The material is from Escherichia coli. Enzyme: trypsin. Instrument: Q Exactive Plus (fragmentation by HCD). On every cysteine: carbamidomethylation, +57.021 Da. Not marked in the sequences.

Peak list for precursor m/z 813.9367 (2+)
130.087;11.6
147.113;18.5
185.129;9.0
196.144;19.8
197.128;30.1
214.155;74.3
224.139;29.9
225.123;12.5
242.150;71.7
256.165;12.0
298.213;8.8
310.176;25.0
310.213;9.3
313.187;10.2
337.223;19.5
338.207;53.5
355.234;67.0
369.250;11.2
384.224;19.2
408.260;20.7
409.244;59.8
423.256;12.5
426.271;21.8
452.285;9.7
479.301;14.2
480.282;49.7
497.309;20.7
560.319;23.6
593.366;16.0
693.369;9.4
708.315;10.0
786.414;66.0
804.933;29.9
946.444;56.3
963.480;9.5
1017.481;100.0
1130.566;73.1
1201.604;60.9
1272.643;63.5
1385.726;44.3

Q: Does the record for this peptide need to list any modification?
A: No modification to report.

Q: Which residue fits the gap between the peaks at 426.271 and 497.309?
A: That is a gap of 71.038, so it matches alanine (A) (residue mass 71.037).

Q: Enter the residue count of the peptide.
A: The peptide has 14 residues.

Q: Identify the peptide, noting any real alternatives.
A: QLLAALACPEHLYK - confident

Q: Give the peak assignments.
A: 147.113 (y1); 310.176 (y2); 423.256 (y3); 560.319 (y4); 786.414 (y6); 946.444 (y7); 1017.481 (y8); 1130.566 (y9); 1201.604 (y10); 1272.643 (y11); 1385.726 (y12); 693.369 (y12(2+)); 242.150 (b2); 355.234 (b3); 426.271 (b4); 497.309 (b5); 130.087 (y1-NH3); 224.139 (b2-H2O); 225.123 (b2-NH3); 337.223 (b3-H2O); 338.207 (b3-NH3); 408.260 (b4-H2O); 409.244 (b4-NH3); 479.301 (b5-H2O); 480.282 (b5-NH3); 593.366 (b6-NH3); 214.155 (a2); 804.933 (parent-H2O(2+)); 185.129 (LA internal); 256.165 (LAA internal); 298.213 (LLA internal); 369.250 (LLAA internal)

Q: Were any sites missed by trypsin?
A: No missed cleavages.

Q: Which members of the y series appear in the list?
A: y1, y2, y3, y4, y6, y7, y8, y9, y10, y11 and y12.

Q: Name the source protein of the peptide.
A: NH(3)-dependent NAD(+) synthetase (nadE, P18843), residues 194 to 207.

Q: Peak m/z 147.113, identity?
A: The ion y1 accounts for m/z 147.113: the last residue (K), charge 1+.